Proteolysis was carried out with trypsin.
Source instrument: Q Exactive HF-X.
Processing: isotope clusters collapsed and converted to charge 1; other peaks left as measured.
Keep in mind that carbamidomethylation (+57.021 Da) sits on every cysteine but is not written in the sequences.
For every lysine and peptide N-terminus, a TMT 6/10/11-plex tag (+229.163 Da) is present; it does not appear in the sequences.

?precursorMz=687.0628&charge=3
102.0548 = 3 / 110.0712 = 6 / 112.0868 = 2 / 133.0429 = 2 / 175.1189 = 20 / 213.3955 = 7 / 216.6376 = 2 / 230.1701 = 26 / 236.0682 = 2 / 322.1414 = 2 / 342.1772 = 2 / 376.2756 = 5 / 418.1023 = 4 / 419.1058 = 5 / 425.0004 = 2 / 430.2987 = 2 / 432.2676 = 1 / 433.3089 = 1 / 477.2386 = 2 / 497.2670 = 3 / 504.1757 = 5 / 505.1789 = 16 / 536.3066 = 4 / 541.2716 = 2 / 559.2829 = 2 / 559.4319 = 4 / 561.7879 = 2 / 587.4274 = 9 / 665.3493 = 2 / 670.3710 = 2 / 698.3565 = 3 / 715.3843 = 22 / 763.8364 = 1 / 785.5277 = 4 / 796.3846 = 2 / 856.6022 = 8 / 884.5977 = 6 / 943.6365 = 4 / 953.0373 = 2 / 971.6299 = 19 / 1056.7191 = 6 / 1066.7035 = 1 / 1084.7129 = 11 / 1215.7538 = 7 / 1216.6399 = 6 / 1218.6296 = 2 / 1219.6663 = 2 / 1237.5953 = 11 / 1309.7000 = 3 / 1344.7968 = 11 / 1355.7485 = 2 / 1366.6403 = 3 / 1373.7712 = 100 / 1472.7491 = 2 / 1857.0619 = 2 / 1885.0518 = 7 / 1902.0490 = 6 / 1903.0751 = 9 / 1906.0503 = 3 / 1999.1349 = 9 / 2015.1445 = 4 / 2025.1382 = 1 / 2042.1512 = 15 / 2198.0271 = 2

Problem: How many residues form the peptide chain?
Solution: It has 14 residues.

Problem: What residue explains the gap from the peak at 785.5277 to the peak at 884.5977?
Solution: The gap amounts to 99.0700; the matching residue is valine (V) at residue mass 99.0684.

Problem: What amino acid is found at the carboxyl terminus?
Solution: Residue: arginine (R).

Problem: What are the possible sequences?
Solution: KPTVSIMEPGETRR - 99%

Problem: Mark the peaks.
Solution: 175.12 [y1] | 432.27 [y3] | 216.64 [y3²⁺] | 715.38 [y6] | 1472.75 [y13] | 587.43 [b1] | 785.53 [b3] | 884.60 [b4] | 971.63 [b5] | 1084.71 [b6] | 1215.75 [b7] | 1344.80 [b8] | 1885.05 [b13] | 698.36 [y6-NH3] | 1066.70 [b6-H2O] | 559.43 [a1] | 856.60 [a4] | 943.64 [a5] | 1056.72 [a6] | 1857.06 [a13] | 541.27 [PGETR internal] | 102.05 [immonium E] | 112.09 [immonium R-NH3] | 230.17 [tag ion]

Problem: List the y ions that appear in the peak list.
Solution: y1, y3, y6 and y13.

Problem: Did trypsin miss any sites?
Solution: No cut occurred after R13, so the count is 1.

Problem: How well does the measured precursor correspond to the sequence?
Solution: That is an error of +0.2 ppm, since the calculated m/z is 687.0627.